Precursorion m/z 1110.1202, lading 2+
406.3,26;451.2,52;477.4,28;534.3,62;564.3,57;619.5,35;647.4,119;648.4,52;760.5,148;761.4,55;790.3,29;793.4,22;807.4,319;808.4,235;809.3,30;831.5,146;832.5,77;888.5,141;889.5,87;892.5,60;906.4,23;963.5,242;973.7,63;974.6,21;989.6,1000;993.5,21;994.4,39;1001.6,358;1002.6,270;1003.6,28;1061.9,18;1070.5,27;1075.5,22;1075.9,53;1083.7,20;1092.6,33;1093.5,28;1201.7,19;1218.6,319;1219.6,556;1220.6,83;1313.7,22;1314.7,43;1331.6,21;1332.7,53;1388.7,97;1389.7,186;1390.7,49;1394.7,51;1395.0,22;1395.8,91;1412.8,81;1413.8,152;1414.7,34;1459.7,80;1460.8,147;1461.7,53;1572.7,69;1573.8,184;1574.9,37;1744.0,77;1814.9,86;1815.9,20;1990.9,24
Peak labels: y7 807.4, y8 906.4, y9 993.5, y11 1218.6, y12 1331.6, y13 1388.7, y14 1459.7, y15 1572.7, b1 406.3, b2 477.4, b3 534.3, b4 647.4, b5 760.5, b6 831.5, b7 888.5, b8 1001.6, b12 1412.8, y7-NH3 790.3, y11-NH3 1201.7, y12-NH3 1314.7, b12-H2O 1394.7, b12-NH3 1395.8, a4 619.5, a8 973.7, b4 13C 648.4, b5 13C 761.4, b6 13C 832.5, b7 13C 889.5, b8 13C 1002.6
Likeliest peptide: (+304.21)-TAGILAGLPQSVPGYSIDR, probability 99%
Calculated monoisotopic mass: 2218.2282 Da; Share of listed intensity explained: 44%; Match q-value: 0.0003; Neutral mass: 2218.226 Da

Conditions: The sample derives from Streptomyces formicae. Enzymatic digestion was performed using trypsin. For these measurements the instrument was Orbitrap Eclipse and fragmentation was done by CID. MS2 resolution: low (0.5 m/z tolerance).